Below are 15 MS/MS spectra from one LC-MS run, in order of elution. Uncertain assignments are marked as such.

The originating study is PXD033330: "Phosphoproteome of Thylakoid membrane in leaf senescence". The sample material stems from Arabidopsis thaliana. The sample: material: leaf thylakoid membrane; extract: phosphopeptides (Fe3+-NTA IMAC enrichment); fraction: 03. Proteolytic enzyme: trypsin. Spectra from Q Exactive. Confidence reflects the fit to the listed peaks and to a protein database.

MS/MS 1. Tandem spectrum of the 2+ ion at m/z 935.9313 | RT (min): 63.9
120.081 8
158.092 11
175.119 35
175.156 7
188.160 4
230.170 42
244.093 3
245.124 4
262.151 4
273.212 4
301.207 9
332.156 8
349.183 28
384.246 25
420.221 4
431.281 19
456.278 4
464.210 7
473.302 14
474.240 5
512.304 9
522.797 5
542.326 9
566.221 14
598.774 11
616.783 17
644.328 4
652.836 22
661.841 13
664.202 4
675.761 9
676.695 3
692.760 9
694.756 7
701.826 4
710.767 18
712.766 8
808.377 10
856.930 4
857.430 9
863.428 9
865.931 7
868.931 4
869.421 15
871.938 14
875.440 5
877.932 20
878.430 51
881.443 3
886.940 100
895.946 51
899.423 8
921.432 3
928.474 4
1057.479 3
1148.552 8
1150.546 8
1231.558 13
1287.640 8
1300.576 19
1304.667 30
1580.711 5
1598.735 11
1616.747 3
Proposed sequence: [+229.1629]-SRS[+79.9663]SSSAAFSSSASSR
Confidence: probable, 90%
Precursor mass error: +3.2 ppm | From protein: (thale cress) hypothetical protein (At1g10140, A0A178WBF3) | Protein positions: 52-67 | Protein's organism: Arabidopsis thaliana
Peak annotations:
  120.08 immonium F
  158.09 y1-NH3
  175.12 y1
  230.17 tag ion
  245.12 y2-NH3
  262.15 y2
  332.16 y3-NH3
  349.18 y3
  420.22 y4
  456.28 b2-NH3
  473.30 b2
  542.33 b3-H3PO4
  886.94 precursor-H3PO4++
  899.42 y9
  1231.56 y13
  1300.58 y14-H3PO4

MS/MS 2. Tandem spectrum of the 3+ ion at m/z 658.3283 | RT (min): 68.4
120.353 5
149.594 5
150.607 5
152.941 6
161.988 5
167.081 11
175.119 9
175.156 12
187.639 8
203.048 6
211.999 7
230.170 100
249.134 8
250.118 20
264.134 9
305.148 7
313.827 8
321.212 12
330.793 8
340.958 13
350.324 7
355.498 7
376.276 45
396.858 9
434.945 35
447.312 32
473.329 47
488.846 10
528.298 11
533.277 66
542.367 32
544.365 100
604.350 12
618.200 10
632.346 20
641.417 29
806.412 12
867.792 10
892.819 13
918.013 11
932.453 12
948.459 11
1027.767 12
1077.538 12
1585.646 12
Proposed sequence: [+229.1629]-SSEVSSGSSQS[+79.9663]PPAK[+229.1629]
Confidence: favoured, 65%
Lower-ranked matches: [+229.1629]-SSEVSSGS[+79.9663]SQSPPAK[+229.1629] [outside chance, 20%]; [+229.1629]-SSEVSSGSS[+79.9663]QSPPAK[+229.1629] [outside chance, 5%]; [+229.1629]-SSEVS[+79.9663]SGSSQSPPAK[+229.1629] [outside chance, 5%]
Same sequence; the site is what is uncertain.
Peak annotations under the best match:
  230.17 tag ion
  321.21 y4++
  376.28 y1
  447.31 y2
  533.28 b3
  544.37 y3
  604.35 a4
  632.35 b4
  641.42 y4
  806.41 b6
  932.45 b8-H2O

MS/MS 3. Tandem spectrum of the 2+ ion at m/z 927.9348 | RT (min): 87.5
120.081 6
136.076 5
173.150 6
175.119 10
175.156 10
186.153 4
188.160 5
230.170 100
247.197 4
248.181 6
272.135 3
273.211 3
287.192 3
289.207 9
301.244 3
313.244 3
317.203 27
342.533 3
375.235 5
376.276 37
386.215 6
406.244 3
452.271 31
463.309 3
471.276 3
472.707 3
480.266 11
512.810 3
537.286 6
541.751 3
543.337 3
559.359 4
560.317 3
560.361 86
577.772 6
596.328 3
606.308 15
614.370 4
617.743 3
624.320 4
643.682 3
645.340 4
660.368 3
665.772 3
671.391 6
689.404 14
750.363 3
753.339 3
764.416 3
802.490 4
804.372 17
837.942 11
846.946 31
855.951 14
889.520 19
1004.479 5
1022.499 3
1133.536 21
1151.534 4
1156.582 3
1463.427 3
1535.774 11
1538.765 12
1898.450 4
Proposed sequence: [+229.1629]-SYGS[+79.9663]M[+15.9949]DSLEPSK[+229.1629]
Confidence: probable, 95%
Lower-ranked matches: [+229.1629]-SYGSM[+15.9949]DS[+79.9663]LEPSK[+229.1629] [outside chance, 5%]
Same sequence; the site is what is uncertain.
Precursor mass error: +1.4 ppm
Peak annotations under the best match:
  136.08 immonium Y
  230.17 tag ion
  289.21 a1
  317.20 b1
  376.28 y1
  452.27 a2
  463.31 y2
  480.27 b2
  537.29 b3
  543.34 y3-NH3
  560.36 y3
  606.31 b4-H3PO4
  671.39 y4-H2O
  689.40 y4
  753.34 b5-H3PO4
  802.49 y5
  889.52 y6

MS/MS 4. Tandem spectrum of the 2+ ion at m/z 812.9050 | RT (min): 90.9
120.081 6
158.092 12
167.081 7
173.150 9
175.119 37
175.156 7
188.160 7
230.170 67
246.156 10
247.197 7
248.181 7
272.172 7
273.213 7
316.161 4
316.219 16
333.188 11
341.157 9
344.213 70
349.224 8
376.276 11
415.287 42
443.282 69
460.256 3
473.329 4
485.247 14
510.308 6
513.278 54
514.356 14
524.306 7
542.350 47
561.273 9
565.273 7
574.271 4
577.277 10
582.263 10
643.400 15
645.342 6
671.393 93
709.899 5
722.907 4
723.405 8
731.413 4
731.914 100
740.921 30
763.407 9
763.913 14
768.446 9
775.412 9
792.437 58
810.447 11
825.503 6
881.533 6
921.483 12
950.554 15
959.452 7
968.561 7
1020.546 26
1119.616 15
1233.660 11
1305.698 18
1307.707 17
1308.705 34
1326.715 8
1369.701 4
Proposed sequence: [+229.1629]-NVVEPIS[+79.9663]PM[+15.9949]SAR
Confidence: secure, 99%
Precursor mass error: +3.7 ppm
Peak annotations:
  158.09 y1-NH3
  175.12 y1
  230.17 tag ion
  246.16 y2
  316.16 y3-NH3
  316.22 a1
  333.19 y3
  344.21 b1
  415.29 a2
  443.28 b2
  513.28 y5-CH4SO
  514.36 a3
  542.35 b3
  577.28 y5
  643.40 a4
  671.39 b4
  763.91 precursor-H3PO4++
  768.45 b5
  881.53 b6
  950.55 b7-H3PO4

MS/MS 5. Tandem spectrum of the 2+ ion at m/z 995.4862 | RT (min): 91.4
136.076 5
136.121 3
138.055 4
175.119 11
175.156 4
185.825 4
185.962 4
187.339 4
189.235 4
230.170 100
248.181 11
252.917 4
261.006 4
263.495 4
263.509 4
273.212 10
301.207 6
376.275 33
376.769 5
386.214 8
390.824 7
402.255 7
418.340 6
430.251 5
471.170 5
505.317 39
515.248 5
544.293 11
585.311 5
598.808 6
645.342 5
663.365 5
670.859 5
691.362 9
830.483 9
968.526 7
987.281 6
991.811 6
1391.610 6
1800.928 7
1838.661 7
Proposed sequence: [+229.1629]-AENFSQSS[+79.9663]PIDEK[+229.1629]
Confidence: favoured, 65%
Lower-ranked matches: [+229.1629]-AENFS[+79.9663]QSSPIDEK[+229.1629] [outside chance, 20%]; [+229.1629]-AENFSQS[+79.9663]SPIDEK[+229.1629] [outside chance, 15%]
Same sequence; the site is what is uncertain.
Peak annotations under the best match:
  230.17 tag ion
  273.21 a1
  301.21 b1
  376.28 y1
  402.26 a2
  430.25 b2
  505.32 y2
  544.29 b3
  663.37 a4
  691.36 b4
  830.48 y5

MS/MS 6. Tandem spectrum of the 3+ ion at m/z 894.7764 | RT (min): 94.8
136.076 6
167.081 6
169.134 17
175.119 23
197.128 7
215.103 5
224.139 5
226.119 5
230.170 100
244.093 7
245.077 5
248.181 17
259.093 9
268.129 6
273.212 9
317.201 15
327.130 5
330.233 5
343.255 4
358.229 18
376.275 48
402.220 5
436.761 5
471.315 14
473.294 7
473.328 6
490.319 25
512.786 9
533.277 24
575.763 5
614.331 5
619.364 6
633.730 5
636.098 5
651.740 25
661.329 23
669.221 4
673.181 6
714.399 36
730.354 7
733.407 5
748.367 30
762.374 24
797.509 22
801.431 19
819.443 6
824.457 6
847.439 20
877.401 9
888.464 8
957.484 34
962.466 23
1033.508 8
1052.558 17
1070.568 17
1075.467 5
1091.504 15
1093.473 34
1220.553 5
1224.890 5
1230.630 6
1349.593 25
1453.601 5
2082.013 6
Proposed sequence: [+229.1629]-QLQDSSS[+79.9663]LPSTPVADNNENK[+229.1629]
Confidence: uncertain, 60%
Lower-ranked matches: [+229.1629]-QLQDSSSLPST[+79.9663]PVADNNENK[+229.1629] [outside chance, 30%]; [+229.1629]-QLQDSSSLPS[+79.9663]TPVADNNENK[+229.1629] [outside chance, 5%]
Same sequence; the site is what is uncertain.
From protein: HIT zinc finger and PAPA-1-like domain-containing protein (At1g56460, Q9C7X2) | Protein positions: 32-51 | Protein's organism: Arabidopsis thaliana
Peak annotations under the best match:
  230.17 tag ion
  330.23 a1
  358.23 b1
  376.28 y1
  471.32 b2
  473.29 y2-NH3
  490.32 y2
  619.36 y3
  714.40 b4
  733.41 y4
  801.43 b5
  847.44 y5
  888.46 b6
  957.48 b7-H3PO4
  962.47 y6
  1033.51 y7
  1070.57 b8-H3PO4

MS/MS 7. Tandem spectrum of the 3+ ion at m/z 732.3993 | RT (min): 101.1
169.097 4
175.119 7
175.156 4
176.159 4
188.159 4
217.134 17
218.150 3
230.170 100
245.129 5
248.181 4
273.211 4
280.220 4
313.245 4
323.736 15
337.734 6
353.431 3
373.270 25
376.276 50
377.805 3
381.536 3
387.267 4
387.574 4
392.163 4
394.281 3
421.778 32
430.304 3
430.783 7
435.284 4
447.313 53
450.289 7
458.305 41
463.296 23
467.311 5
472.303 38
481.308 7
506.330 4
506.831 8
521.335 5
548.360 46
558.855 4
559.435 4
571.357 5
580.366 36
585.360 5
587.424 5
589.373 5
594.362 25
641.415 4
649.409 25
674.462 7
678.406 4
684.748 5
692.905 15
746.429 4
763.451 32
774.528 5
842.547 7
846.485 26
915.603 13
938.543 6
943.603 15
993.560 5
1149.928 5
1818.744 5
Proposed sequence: [+229.1629]-K[+229.1629]SVS[+79.9663]TPFM[+15.9949]NTTAK[+229.1629]
Confidence: uncertain, 50%
Lower-ranked matches: [+229.1629]-K[+229.1629]SVST[+79.9663]PFM[+15.9949]NTTAK[+229.1629] [uncertain, 45%]
Same sequence; the site is what is uncertain.
Peak annotations under the best match:
  217.13 int. PF-CO
  230.17 tag ion
  245.13 int. PF
  337.73 b2++
  376.28 y1
  387.27 b3++
  392.16 int. PFM[+15.9949]
  421.78 b4-H3PO4++
  447.31 y2
  472.30 b5-H3PO4++
  548.36 y3
  559.44 a1
  587.42 b1
  594.36 b7-H3PO4++
  649.41 y4
  674.46 b2
  746.43 y5-NH3
  763.45 y5
  842.55 b4-H3PO4
  846.49 y6-CH4SO
  943.60 b5-H3PO4
  993.56 y7-CH4SO

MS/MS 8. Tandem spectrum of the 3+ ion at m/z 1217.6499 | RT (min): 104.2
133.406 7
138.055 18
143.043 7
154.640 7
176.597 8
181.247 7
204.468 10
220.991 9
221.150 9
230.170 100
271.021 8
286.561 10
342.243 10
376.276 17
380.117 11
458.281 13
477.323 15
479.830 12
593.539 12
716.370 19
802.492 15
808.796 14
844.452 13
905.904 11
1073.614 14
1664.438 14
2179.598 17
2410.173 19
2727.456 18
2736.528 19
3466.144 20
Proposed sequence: [+229.1629]-VEEEK[+229.1629]PAVPAAEEEK[+229.1629]SS[+79.9663]EAAPVETK[+229.1629]
Confidence: uncertain, 55%
Lower-ranked matches: [+229.1629]-VEEEK[+229.1629]PAVPAAEEEK[+229.1629]S[+79.9663]SEAAPVETK[+229.1629] [outside chance, 35%]
Same sequence; the site is what is uncertain.
Peak annotations under the best match:
  230.17 tag ion
  376.28 y1
  458.28 b2
  477.32 y2
  716.37 b4
  802.49 y5
  1073.61 b5
  2410.17 y18

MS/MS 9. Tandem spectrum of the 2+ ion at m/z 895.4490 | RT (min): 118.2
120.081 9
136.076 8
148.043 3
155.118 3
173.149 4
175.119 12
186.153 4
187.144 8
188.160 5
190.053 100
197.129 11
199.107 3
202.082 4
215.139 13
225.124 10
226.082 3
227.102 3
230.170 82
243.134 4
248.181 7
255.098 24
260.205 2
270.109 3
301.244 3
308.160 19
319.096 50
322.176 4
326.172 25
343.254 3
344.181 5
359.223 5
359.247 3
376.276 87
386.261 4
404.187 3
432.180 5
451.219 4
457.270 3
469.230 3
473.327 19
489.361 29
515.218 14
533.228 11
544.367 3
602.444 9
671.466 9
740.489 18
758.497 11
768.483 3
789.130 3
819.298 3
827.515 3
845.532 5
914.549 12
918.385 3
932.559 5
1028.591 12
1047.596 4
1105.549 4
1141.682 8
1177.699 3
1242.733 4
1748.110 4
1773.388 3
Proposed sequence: [+42.0106]-M[+15.9949]ELTLNSSSS[+79.9663]LIK[+229.1629]
Confidence: probable, 85%
Lower-ranked matches: [+42.0106]-M[+15.9949]ELTLNSSS[+79.9663]SLIK[+229.1629] [outside chance, 10%]
Same sequence; the site is what is uncertain.
Precursor mass error: +2.9 ppm
Peak annotations under the best match:
  187.14 int. LT-CO
  190.05 b1
  197.13 int. LT-H2O
  202.08 int. NS
  215.14 int. LT
  225.12 int. EL-H2O
  230.17 tag ion
  243.13 int. EL
  255.10 b2-CH4SO
  319.10 b2
  326.17 int. ELT-H2O
  344.18 int. ELT
  359.25 y1-NH3
  376.28 y1
  404.19 a3
  432.18 b3
  469.23 b4-CH4SO
  489.36 y2
  515.22 b4-H2O
  533.23 b4
  602.44 y3
  671.47 y4-H3PO4
  758.50 y5-H3PO4
  845.53 y6-H3PO4
  932.56 y7-H3PO4

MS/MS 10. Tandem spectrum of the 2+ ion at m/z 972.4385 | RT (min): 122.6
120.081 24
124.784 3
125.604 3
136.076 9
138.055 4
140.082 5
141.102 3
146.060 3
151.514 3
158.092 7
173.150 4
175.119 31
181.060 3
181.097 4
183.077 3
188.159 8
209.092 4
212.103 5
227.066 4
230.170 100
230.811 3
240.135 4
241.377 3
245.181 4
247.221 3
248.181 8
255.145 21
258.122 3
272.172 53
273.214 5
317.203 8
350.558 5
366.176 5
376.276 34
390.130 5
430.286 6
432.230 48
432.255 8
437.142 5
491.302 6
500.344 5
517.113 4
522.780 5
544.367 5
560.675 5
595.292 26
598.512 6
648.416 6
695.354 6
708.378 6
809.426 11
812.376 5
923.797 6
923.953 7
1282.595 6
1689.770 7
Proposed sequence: [+229.1629]-SDYITEGSS[+79.9663]FFEPR
Confidence: uncertain, 50%
Lower-ranked matches: [+229.1629]-SDYITEGS[+79.9663]SFFEPR [uncertain, 40%]
Same sequence; the site is what is uncertain.
Peak annotations under the best match:
  120.08 immonium F
  136.08 immonium Y
  158.09 y1-NH3
  175.12 y1
  230.17 tag ion
  255.15 y2-NH3
  272.17 y2
  317.20 b1
  432.23 b2
  595.29 b3
  695.35 y5
  708.38 b4
  809.43 b5

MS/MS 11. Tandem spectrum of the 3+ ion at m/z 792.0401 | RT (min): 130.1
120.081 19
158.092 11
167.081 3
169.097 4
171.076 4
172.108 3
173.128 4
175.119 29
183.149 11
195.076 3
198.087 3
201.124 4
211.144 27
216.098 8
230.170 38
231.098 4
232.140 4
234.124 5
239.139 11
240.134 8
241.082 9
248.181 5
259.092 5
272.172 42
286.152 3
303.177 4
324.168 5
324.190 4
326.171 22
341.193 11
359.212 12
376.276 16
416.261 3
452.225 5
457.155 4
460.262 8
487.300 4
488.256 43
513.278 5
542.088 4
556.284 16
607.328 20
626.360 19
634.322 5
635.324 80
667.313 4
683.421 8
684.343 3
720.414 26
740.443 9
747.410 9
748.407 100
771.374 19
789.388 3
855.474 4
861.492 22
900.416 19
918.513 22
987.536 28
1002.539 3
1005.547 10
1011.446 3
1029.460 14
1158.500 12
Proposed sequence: [+229.1629]-EEFLIGSIEEESQSQS[+79.9663]PR
Confidence: secure, 98%
Precursor mass error: +1.9 ppm
Peak annotations:
  120.08 immonium F
  158.09 y1-NH3
  173.13 int. SI-CO
  175.12 y1
  198.09 int. SQ-H2O
  201.12 int. SI
  216.10 int. SQ
  230.17 tag ion
  231.10 int. EE-CO
  241.08 int. EE-H2O
  259.09 int. EE
  272.17 y2
  341.19 y3-H3PO4
  359.21 b1
  460.26 a2
  488.26 b2
  556.28 y5-H3PO4
  607.33 a3
  635.32 b3
  684.34 y6-H3PO4
  720.41 a4
  748.41 b4
  771.37 y7-H3PO4
  861.49 b5
  900.42 y8-H3PO4
  918.51 b6
  987.54 b7-H2O
  1005.55 b7
  1029.46 y9-H3PO4
  1158.50 y10-H3PO4

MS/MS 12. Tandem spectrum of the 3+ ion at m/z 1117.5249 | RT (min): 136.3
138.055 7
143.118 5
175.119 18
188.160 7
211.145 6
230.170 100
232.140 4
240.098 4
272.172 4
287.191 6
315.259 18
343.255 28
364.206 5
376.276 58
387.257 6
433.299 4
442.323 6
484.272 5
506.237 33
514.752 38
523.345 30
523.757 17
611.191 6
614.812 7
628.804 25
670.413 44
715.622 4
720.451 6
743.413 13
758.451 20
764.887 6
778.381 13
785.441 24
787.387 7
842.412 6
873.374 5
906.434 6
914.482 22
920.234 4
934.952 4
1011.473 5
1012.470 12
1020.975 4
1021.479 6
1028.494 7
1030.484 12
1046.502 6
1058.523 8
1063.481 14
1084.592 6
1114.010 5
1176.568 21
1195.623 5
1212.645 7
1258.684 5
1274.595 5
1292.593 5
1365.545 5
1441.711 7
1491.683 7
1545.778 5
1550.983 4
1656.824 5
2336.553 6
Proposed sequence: [+229.1629]-GQS[+79.9663]SREGDVELGEQQGGDQGLEDFFK[+229.1629]
Confidence: favoured, 75%
Lower-ranked matches: [+229.1629]-GQSS[+79.9663]REGDVELGEQQGGDQGLEDFFK[+229.1629] [outside chance, 20%]
Same sequence; the site is what is uncertain.
Peak annotations under the best match:
  230.17 tag ion
  287.19 b1
  364.21 b5-H3PO4++
  376.28 y1
  387.26 a2
  484.27 b3-H3PO4
  514.75 b8-H3PO4++
  523.35 y2
  628.80 b10-H3PO4++
  670.41 y3
  778.38 b13-H3PO4++
  785.44 y4
  842.41 b14-H3PO4++
  906.43 b15-H3PO4++
  914.48 y5
  934.95 b16-H3PO4++
  1020.98 b18-H3PO4++
  1021.48 b18-H3PO4++ iso1
  1028.49 b8-H3PO4
  1084.59 y7
  1195.62 y8-NH3
  1212.65 y8
  1441.71 y11

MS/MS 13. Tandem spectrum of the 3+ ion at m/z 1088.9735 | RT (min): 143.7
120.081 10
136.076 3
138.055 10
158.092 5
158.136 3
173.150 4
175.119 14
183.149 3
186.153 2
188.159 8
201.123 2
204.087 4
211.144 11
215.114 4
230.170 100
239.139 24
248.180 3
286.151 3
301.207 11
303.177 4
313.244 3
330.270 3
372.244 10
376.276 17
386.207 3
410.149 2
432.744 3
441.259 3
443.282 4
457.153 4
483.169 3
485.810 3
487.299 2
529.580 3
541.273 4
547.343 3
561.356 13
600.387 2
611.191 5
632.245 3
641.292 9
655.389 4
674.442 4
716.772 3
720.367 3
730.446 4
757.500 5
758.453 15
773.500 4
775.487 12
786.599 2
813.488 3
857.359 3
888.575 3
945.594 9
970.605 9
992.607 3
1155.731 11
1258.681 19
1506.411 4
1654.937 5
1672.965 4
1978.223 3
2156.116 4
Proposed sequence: [+229.1629]-AAASK[+229.1629]T[+79.9663]IEVEVDK[+229.1629]PLGLTLGQK[+229.1629]
Confidence: uncertain, 55%
Lower-ranked matches: [+229.1629]-AAAS[+79.9663]K[+229.1629]TIEVEVDK[+229.1629]PLGLTLGQK[+229.1629] [uncertain, 45%]
Same sequence; the site is what is uncertain.
Peak annotations under the best match:
  230.17 tag ion
  301.21 b1
  372.24 b2
  376.28 y1
  443.28 b3
  485.81 b6-H3PO4++
  561.36 y3
  674.44 y4
  775.49 y5
  888.58 y6
  945.59 y7
  970.61 b6-H3PO4
  1155.73 y9
  1654.94 b12-H3PO4

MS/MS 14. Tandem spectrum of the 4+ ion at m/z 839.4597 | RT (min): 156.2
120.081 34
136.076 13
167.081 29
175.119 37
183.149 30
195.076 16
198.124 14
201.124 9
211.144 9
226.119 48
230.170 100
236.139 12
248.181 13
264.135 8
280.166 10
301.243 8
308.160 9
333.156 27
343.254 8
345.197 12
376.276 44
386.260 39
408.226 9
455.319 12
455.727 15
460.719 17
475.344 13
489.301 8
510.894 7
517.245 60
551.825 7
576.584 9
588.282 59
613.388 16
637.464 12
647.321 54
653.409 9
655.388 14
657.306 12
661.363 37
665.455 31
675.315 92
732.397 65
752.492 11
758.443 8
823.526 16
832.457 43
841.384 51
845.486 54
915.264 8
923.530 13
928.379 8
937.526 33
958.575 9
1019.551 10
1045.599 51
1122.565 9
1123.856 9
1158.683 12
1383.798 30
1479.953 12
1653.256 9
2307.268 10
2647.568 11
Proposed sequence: [+229.1629]-DGDASPS[+79.9663]PIASPK[+229.1629]PIPQLSLLANSVVSR
Confidence: probable, 90%
Lower-ranked matches: [+229.1629]-DGDASPSPIAS[+79.9663]PK[+229.1629]PIPQLSLLANSVVSR [outside chance, 5%]
Same sequence; the site is what is uncertain.
Precursor mass error: +2.8 ppm
Peak annotations under the best match:
  175.12 y1
  183.15 int. PI-CO
  198.12 int. PQ-CO
  201.12 int. LS
  211.14 int. PI
  226.12 int. PQ
  230.17 tag ion
  345.20 b1
  455.32 int. PK[+229.1629]
  517.25 b3
  588.28 b4
  613.39 int. ASPK[+229.1629]
  647.32 a5
  657.31 b5-H2O
  661.36 y6
  665.46 int. PK[+229.1629]PI
  675.32 b5
  732.40 y7
  823.53 int. PIASPK[+229.1629]
  832.46 b13-H3PO4++
  841.38 b7-H3PO4
  845.49 y8
  937.53 b15-H3PO4++
  958.58 y9
  1045.60 y10
  1122.57 b10-H3PO4
  1158.68 y11
  1383.80 y13

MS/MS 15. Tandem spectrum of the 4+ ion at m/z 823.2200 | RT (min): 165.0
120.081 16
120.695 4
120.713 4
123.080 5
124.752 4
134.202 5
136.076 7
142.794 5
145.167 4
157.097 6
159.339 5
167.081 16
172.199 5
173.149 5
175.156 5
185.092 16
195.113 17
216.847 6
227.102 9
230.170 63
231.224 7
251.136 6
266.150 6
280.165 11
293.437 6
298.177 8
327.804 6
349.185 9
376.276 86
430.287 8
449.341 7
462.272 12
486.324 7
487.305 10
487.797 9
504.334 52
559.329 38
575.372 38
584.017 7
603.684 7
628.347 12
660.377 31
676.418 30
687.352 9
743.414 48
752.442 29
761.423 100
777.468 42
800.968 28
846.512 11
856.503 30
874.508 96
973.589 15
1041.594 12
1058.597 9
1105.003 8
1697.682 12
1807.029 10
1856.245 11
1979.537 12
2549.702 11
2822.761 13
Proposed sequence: [+229.1629]-SIETTIPSIILPPPPPGPLS[+79.9663]PVTTAQK[+229.1629]
Confidence: secure, 99%
Precursor mass error: +3.6 ppm
Peak annotations:
  157.10 int. PS-CO
  167.08 int. PS-H2O
  185.09 int. PS
  195.11 int. PP
  230.17 tag ion
  280.17 int. IPS-H2O
  298.18 int. IPS
  349.19 int. PPPG
  376.28 y1
  430.29 b2
  462.27 int. PPGPL
  486.32 y2-H2O
  504.33 y2
  559.33 b3
  575.37 y3
  660.38 b4
  676.42 y4
  743.41 b5-H2O
  752.44 y13-H3PO4++
  761.42 b5
  777.47 y5
  800.97 y14-H3PO4++
  846.51 a6
  856.50 b6-H2O
  874.51 b6
  973.59 y7
  1058.60 b8